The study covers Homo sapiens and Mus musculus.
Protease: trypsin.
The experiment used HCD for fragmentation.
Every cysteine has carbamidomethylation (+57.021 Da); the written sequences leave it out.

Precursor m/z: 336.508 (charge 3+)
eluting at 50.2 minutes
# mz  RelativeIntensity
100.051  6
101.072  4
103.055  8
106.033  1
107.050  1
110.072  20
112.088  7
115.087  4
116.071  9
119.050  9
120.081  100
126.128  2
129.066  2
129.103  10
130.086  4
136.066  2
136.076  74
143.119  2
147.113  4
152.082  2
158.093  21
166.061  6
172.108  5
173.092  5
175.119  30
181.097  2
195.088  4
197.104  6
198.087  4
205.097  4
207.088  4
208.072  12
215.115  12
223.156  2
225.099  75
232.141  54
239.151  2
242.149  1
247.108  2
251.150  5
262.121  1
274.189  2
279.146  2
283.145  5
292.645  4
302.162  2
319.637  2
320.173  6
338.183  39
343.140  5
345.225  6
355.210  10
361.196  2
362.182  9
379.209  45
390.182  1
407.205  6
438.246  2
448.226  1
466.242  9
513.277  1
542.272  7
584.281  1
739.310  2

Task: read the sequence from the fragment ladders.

With a charge of 3+, the precursor at m/z 336.508 amounts to 1006.502 Da as a neutral molecule.

The y series goes from the C-terminus, and its starting value is water plus a proton (19.018):
y1 175.119: +156.101 = R
y2 232.141: +57.022 = G
y3 379.209: +147.068 = F
y4 542.272: +163.063 = Y
Intact peptide (MH+) less the final y ion: 465.24 = unidentified residues

b series (read from the N-terminus; start 1.007, a proton):
b2 225.099: +224.092 = tentatively H + S, order unknown
b3 338.183: +113.084 = L/I
b4 466.242: +128.059 = Q

These steps get as far as {224.092}LQYFGR, leaving the gaps open. L is written for L/I.

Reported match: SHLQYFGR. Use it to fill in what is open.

Gap 224.092 -> SH (224.091)
The peptide's calculated mass is 1006.498 Da.

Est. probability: 99%
Fragment assignments:
101.072: imm(Q)
110.072: imm(H)
112.088: imm(R-NH3)
120.081: imm(F)
136.076: imm(Y)
158.093: y1-NH3+
175.119: y1+
197.104: a2+
205.097: int(FG)
207.088: b2-H2O+
215.115: y2-NH3+
223.156: int(HL-CO)
225.099: b2+
232.141: y2+
242.149: int(LQ)
251.150: int(HL)
320.173: b3-H2O+
338.183: b3+
361.196: y3-H2O+
362.182: y3-NH3+
379.209: y3+
438.246: a4+
466.242: b4+
542.272: y4+